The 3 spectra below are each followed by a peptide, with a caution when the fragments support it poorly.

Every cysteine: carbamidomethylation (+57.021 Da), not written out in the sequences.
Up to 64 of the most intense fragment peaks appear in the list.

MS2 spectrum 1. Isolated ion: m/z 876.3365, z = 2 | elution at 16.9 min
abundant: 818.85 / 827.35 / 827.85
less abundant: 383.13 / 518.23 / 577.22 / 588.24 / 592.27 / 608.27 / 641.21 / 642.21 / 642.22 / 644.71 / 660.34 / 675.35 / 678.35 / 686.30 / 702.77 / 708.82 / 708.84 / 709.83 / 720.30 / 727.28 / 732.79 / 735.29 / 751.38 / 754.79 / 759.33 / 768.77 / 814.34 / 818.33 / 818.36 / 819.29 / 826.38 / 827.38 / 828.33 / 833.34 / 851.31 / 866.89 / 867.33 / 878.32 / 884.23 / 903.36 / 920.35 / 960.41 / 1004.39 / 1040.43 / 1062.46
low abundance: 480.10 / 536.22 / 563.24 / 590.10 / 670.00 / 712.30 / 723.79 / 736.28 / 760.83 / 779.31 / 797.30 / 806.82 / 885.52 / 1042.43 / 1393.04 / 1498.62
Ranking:
1. SKS[Phospho]EEAHAEDSVMDH | weak, 55%
2. S[Phospho]KSEEAHAEDSVMDH | very weak, 15%
Too few site-determining ions to place the modification firmly.
Fragment annotation under the best match: 827.85 (p-H3PO4++ M+1); 827.35 (p-H3PO4++); 867.33 (p-H2O++); 383.13 (b3+); 588.24 (y5+); 920.35 (b8+); 1040.43 (y9+); 768.77 (y13++); 641.21 (b5+); 903.36 (y8+); 1498.62 (b14-H3PO4+)

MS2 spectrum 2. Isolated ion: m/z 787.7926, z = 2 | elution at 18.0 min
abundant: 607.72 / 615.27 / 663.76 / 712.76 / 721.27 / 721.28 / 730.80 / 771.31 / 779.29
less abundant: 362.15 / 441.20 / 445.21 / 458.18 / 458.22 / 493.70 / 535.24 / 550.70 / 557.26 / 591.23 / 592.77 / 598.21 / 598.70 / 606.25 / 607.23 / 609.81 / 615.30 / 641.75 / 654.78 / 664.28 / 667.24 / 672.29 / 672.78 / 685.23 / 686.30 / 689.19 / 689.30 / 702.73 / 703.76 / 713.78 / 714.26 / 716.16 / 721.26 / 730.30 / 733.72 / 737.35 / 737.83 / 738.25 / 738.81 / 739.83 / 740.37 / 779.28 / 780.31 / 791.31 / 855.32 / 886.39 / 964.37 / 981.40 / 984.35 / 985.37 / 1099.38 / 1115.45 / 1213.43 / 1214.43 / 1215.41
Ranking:
1. KETES[Phospho]EAEDNLDD | moderate, 75%
2. KET[Phospho]ESEAEDNLDD | very weak, 25%
Too few site-determining ions to place the modification firmly.
Fragment annotation under the best match: 663.76 (b11++); 721.27 (b12++); 712.76 (b12-NH3++); 672.78 (b12-H3PO4++ M+1); 1214.43 (b10+ M+1); 886.39 (b8-H3PO4+); 686.30 (b6-H3PO4+); 598.70 (b10-NH3++); 672.29 (b12-H3PO4++); 458.18 (y4-H2O+); 1213.43 (b10+); 779.28 (p-NH3++); 855.32 (b7+); 1115.45 (b10-H3PO4+); 1099.38 (b9+); 607.23 (b10++); 598.21 (b10-H2O++); 557.26 (b5-H3PO4+); 591.23 (y5+); 738.81 (p-H3PO4++); 362.15 (y3+); 984.35 (b8+); 791.31 (y7+)

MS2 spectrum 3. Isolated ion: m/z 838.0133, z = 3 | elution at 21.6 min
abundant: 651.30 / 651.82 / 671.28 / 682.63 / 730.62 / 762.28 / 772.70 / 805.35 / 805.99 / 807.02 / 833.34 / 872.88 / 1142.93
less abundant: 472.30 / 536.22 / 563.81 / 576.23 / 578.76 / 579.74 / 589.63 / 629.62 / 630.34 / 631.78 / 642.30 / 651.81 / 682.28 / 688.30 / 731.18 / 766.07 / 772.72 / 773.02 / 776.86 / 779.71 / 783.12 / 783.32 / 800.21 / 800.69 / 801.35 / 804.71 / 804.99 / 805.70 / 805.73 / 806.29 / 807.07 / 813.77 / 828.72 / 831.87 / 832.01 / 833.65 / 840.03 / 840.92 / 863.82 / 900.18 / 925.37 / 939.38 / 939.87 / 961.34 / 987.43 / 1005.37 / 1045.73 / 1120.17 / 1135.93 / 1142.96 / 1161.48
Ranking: no peptide assigned

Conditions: This one is from Homo sapiens. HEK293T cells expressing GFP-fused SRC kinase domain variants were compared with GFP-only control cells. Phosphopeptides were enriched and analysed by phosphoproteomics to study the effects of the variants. The protease used was trypsin.